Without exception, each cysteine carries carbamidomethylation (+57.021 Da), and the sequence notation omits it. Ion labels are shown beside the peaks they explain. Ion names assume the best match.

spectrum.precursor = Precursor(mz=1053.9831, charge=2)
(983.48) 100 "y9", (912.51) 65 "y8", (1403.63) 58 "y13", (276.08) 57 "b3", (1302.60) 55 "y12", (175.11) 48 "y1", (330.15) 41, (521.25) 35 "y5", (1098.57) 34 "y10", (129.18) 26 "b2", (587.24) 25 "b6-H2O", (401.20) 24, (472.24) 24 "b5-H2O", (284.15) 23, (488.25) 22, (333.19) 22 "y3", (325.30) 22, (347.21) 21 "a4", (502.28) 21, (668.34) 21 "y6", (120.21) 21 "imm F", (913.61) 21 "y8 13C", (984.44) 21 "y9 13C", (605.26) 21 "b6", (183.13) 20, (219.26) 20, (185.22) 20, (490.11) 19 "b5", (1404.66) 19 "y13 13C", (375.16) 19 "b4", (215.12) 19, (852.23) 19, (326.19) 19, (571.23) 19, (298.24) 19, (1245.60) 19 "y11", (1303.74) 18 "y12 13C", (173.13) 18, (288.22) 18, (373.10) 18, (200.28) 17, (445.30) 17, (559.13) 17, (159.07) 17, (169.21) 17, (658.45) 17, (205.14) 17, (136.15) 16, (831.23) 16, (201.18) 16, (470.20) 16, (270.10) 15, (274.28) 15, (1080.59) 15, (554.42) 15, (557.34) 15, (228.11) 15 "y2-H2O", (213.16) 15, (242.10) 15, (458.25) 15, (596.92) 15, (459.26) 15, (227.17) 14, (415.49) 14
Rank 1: AGFVDDVTGFDAPFFGMSAR, almost certain
Elemental formula: C96H135N23O29S; Calculated monoisotopic mass: 2105.9517 Da; Explained intensity: 52%; Cleavages seen: 15 of 19; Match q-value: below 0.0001; Protein match: Polyketide synthase (pks, Q3L885); Observed mass: 2105.952 Da

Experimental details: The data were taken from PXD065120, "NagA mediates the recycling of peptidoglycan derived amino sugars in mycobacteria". Organism of origin: Mycolicibacterium smegmatis. Cells grown in 7H9 to OD600 0.8, lysed by lysozyme, bead-beating and sonication; proteins run briefly on SDS-PAGE, in-gel trypsin digestion; nanoLC on Orbitrap Fusion, HCD, label-free. Sample conditions: material: whole cells; medium: Middlebrook 7H9; time: mid-exponential phase (OD600 0.8); genotype: wild type. For digestion, trypsin was used. Recorded on Orbitrap Fusion. Fragments were measured at unit resolution, so match them within 0.5 m/z.